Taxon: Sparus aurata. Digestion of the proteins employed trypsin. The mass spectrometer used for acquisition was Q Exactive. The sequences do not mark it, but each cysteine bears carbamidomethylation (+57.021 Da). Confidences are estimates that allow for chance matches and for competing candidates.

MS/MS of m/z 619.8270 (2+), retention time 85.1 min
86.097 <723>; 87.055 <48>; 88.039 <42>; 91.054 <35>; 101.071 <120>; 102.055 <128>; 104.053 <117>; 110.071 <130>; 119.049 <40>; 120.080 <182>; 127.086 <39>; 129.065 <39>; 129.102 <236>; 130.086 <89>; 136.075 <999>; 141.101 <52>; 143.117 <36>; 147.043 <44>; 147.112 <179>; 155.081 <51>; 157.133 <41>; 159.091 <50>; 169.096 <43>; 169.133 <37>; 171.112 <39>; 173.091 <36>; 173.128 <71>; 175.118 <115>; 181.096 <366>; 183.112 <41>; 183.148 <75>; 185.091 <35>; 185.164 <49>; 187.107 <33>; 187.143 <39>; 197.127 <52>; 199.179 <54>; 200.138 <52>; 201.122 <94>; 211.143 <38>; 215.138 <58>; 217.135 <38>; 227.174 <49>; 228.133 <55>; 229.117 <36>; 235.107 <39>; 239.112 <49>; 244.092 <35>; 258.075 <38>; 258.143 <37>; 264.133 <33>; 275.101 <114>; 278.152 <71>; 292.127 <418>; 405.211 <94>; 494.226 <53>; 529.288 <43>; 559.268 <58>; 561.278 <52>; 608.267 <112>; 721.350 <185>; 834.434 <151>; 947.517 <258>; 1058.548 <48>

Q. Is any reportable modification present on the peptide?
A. The answer is no.

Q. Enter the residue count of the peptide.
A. Length: 10 residues.

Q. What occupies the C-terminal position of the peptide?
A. The residue is lysine (K).

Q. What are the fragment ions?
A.
86.097,imm(L/I)
87.055,imm(N)
101.071,imm(Q)
102.055,imm(E)
104.053,imm(M)
129.102,y1-H2O
130.086,y1-NH3
136.075,imm(Y)
147.112,y1
199.179,internal LL-CO
200.138,internal LN-CO
227.174,internal LL
228.133,internal LN
264.133,a2
275.101,b2-NH3
278.152,y2
292.127,b2
405.211,b3
494.226,y4
529.288,y9-H2O++
608.267,y5
721.350,y6
834.434,y7
947.517,y8
1058.548,y9-NH3

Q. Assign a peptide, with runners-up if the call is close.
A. YQLLLNSEMK
Match probability: 99%

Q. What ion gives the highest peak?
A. Assignment for m/z 136.075: imm(Y), i.e. the immonium ion of tyrosine.

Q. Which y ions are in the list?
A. y1, y2, y4, y5, y6, y7 and y8.